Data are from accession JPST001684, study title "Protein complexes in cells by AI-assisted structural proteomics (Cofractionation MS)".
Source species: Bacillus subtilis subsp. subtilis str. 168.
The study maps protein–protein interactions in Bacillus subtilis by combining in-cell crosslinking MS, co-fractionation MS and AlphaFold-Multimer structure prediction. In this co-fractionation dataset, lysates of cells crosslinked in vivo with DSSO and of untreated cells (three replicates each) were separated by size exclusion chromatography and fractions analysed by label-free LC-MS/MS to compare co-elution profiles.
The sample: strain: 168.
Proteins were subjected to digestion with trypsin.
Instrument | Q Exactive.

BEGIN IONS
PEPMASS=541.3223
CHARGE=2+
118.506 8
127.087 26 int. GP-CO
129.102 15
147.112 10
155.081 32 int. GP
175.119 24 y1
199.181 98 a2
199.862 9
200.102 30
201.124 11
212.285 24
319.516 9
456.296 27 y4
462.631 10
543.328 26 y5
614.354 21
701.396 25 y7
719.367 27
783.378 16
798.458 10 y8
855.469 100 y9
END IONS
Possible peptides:
#1 ILGPSASPIAR	99%
Elemental formula: C48H84N14O14; Error: +0.8 ppm; Backbone bonds with an ion: 6 of 10; Observed mass: 1080.630 Da; Residues the ladder does not order: S5-A6, P8-A10